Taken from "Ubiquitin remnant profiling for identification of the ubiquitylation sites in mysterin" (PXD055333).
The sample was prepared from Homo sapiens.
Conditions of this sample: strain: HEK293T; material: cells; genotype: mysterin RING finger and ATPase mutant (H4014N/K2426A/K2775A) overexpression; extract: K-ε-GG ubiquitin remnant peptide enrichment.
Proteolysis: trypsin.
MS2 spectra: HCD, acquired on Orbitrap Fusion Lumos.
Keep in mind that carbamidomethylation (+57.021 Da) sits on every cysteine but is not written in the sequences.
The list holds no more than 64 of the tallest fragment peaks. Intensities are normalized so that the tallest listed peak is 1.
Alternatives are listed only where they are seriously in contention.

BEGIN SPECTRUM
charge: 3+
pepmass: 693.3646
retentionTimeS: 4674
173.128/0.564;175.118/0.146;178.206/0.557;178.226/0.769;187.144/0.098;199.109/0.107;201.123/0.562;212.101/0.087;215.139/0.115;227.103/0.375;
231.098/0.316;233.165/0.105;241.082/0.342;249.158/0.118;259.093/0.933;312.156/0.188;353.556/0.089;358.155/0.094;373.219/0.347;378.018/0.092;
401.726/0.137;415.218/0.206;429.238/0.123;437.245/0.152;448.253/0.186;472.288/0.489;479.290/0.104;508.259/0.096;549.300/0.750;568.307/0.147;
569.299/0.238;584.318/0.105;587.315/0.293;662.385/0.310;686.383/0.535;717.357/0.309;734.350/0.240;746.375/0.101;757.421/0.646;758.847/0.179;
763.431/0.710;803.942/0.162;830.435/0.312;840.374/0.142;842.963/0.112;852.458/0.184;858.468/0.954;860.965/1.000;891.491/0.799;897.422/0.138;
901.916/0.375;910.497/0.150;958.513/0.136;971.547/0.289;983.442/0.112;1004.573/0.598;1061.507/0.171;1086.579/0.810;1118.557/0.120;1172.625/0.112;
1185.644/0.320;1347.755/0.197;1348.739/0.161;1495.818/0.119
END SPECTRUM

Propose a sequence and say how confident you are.
EEVPEFTK[+114.0429]IQTLTSSVR
Confidence in the match: 99%

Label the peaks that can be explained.
y1 (175.118), a2 (231.098), b2-18 (241.082), b2 (259.093), y7-18^2+ (373.219), y8-18^2+ (437.245), y4 (448.253), y5 (549.300), y6 (662.385), internal PEFTK[+114.0429] (717.357), y7 (763.431), internal PEFTK[+114.0429]I (830.435), y14-17^2+ (852.458), y14^2+ (860.965), y8 (891.491), y15^2+ (910.497), y9 (1004.573), y11 (1347.755)

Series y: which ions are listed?
y1, y4, y5, y6, y7, y8, y9, y11, y14 and y15.

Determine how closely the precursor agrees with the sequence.
m/z (calc) = 693.3637; error = +1.4 ppm.

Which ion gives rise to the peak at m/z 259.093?
The peak at m/z 259.093 is b2: the first 2 residues (EE), charge 1+.